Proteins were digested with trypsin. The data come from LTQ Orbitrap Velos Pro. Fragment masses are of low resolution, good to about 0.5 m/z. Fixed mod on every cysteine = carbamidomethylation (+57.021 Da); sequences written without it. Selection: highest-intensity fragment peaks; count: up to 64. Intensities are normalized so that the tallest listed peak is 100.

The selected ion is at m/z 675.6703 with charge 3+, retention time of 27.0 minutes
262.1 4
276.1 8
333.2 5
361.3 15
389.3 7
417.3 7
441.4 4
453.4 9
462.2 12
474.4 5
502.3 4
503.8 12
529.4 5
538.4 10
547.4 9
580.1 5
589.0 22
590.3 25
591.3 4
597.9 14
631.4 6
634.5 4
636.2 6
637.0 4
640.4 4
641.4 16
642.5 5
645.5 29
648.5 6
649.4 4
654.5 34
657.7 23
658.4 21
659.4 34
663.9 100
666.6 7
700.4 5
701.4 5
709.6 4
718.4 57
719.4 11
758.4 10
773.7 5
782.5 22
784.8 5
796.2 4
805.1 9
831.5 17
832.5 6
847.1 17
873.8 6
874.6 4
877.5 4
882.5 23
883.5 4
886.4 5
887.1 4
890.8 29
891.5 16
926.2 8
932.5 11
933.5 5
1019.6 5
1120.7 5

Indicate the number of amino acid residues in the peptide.
17 amino acid residues.

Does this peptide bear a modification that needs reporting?
Modified: yes (oxidation on M7).

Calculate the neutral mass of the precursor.
With 1.00728 as the proton mass, (m/z − 1.00728) × 3 = 2023.989 Da.

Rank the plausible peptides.
RPYPPFM(+15.99)TSTLQQEASR (99%)

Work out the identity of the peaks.
y6 or b12(2+) 718.4
b11(2+) 654.5
b11-H2O(2+) 645.5
y5 590.3
b15(2+) 882.5
b10-H2O(2+) 589.0
b13(2+) 782.5
b14(2+) 847.1
y7 831.5
b10(2+) 597.9
b8(2+) 503.8
y4 462.2
y8 932.5
b9-H2O(2+) 538.4
b6 758.4
b7(2+) 453.4
y14(2+) 805.1
b9(2+) 547.4
b16(2+) or y16-H2O(2+) 926.2
b3 417.3
a3 389.3
y7 isotope 832.5
y6-H2O 700.4
y9 1019.6
y15(2+) 886.4
y8 isotope 933.5
y3 333.2
y10 1120.7
y11(2+) 634.5
y5 isotope 591.3
y2 262.1